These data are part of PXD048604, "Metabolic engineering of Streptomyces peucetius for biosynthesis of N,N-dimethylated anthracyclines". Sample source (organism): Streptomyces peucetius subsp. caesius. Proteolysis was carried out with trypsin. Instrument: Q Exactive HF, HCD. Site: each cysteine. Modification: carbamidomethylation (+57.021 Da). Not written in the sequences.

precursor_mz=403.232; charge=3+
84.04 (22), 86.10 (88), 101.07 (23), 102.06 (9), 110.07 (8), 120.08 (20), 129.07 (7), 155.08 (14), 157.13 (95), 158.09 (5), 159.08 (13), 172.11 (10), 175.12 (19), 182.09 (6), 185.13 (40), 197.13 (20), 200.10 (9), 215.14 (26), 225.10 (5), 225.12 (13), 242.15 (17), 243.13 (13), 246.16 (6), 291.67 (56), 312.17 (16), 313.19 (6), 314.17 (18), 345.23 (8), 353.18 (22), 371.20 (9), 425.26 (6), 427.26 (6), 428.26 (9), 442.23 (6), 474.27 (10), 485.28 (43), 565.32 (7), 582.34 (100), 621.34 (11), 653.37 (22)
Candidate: QLEHLLEVAR - very high
Mods: none | Elemental formula: C53H90N16O16 | Monoisotopic mass: 1206.6721 Da | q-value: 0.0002 | Measured neutral mass: 1206.674 Da
Interpreted peaks: 84.04 = immonium E-H2O, 86.10 = immonium L/I, 101.07 = a1, 102.06 = immonium E, 110.07 = immonium H, 158.09 = y1-NH3, 175.12 = y1, 225.12 = b2-NH3, 242.15 = b2, 246.16 = y2, 345.23 = y3, 353.18 = b3-H2O, 371.20 = b3, 474.27 = y4, 621.34 = b5